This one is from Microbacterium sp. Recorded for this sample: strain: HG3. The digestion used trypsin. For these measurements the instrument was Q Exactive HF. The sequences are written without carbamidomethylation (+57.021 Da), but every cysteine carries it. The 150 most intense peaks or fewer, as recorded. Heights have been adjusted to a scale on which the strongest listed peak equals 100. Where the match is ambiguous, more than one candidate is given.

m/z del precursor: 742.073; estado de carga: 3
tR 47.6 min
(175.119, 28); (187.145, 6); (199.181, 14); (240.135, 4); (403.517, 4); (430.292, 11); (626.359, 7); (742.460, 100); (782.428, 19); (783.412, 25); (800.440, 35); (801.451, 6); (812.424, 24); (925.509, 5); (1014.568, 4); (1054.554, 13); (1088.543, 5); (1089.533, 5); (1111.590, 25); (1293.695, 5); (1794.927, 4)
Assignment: LLRQDADLEGVTLPASDRVR, 0.90
Chemical formula: C94H162N30O32
Theoretical neutral mass: 2223.1971 Da
Matched intensity: 63%
Residues whose order the peaks leave open: L1-D5, A6-D7, T12-L13, P14-D17, R18-V19
Explained peaks: 175.119 [y1]; 199.181 [a2]; 430.292 [y3]; 626.359 [b5]; 782.428 [y7-H2O]; 783.412 [y7-NH3]; 800.440 [y7]; 812.424 [b7]; 925.509 [b8]; 1014.568 [y9]; 1054.554 [b9]; 1111.590 [b10]; 1293.695 [b12-H2O]; 1794.927 [b17]